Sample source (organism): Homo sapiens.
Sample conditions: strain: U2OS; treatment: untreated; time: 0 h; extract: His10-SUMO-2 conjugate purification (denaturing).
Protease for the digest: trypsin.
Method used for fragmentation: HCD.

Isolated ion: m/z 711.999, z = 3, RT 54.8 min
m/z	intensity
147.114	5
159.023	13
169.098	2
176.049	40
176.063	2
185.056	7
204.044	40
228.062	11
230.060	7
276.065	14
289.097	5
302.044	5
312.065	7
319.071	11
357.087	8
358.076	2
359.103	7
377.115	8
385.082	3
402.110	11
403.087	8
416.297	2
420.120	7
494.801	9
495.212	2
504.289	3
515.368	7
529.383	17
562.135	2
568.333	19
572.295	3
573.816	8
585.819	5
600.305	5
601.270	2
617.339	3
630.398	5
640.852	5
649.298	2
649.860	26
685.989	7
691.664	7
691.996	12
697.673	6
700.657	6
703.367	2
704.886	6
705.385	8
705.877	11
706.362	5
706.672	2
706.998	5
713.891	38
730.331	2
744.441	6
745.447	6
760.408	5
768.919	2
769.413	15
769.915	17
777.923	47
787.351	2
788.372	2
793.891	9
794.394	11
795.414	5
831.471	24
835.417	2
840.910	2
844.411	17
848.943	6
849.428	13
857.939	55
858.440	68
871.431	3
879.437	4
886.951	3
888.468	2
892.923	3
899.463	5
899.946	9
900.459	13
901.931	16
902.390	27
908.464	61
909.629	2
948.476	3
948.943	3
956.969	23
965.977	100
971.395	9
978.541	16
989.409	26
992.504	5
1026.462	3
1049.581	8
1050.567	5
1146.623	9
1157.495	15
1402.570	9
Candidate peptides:
1. (+43.01)-C(+57.02)DTC(+57.02)QQYFSRTDRLLK	0.99
PTMs: carbamylation on the N-terminus, carbamidomethylation on C1 and carbamidomethylation on C4
Theoretical neutral mass: 2132.9732 Da
Explained intensity: 58%
Protein match: Zinc finger protein 281 (ZNF281, Q9Y2X9)
Location: 347-362
Measured neutral mass: 2132.975 Da
Residues whose order the peaks leave open: S9-D12, R13-L15
Matched peaks:
ion	m/z
y1	147.114
a1	176.049
b1	204.044
internal C(+57.02)Q	289.097
b2	319.071
internal DTC(+57.02)-H2O	359.103
internal DTC(+57.02)	377.115
b3-H2O	402.110
b3	420.120
y8^2	494.801
y4	529.383
b4-H2O	562.135
y9^2	568.333
y13^3	572.295
y10^2	649.860
y11-H2O^2	704.886
y11-NH3^2	705.385
y11^2	713.891
y12-H2O^2	768.919
y12-NH3^2	769.413
y12-NH3^2 13C	769.915
y12^2	777.923
y13-NH3^2	849.428
y13^2	857.939
y13^2 13C	858.440
y14-H2O^2	899.463
y14-NH3^2	899.946
y14^2	908.464
y15-H2O^2	956.969
y15^2	965.977